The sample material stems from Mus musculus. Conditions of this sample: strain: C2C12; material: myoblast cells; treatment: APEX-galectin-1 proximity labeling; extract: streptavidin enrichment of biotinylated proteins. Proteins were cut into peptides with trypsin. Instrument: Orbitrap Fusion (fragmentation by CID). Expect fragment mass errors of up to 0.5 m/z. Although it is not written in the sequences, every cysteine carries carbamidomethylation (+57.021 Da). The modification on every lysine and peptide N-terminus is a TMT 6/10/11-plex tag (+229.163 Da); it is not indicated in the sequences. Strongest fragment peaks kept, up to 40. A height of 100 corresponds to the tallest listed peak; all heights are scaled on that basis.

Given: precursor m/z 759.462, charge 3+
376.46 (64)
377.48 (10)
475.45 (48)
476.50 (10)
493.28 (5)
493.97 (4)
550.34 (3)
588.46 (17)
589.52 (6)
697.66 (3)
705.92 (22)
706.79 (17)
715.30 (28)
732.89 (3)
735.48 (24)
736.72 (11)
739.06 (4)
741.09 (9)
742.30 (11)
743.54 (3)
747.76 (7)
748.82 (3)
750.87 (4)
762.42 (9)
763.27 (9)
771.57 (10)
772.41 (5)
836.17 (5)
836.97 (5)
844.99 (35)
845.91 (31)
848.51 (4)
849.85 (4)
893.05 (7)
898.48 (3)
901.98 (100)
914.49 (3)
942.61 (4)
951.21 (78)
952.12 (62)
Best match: M(ox)IPITLALDNTLFLVK, 99%
Mods: oxidation on M1
Formula: C101[13C]8H184N20[15N]2O27S
Calculated monoisotopic mass: 2275.3631 Da
Matched intensity: 57%
Bonds covered: 6 of 15
Source protein: Aminopeptidase N (Anpep, P97449)
Species: Mus musculus
Matched peaks: 376.46 = y1 | 377.48 = y1 M+1 | 475.45 = y2 | 476.50 = y2 M+1 | 588.46 = y3 | 589.52 = y3 M+1 | 705.92 = b11-18^2 | 715.30 = b11^2 | 735.48 = y4 | 762.42 = b12-18^2 | 771.57 = b12^2 | 836.17 = b13-18^2 | 844.99 = b13^2 | 848.51 = y5 | 901.98 = b14^2 | 914.49 = b6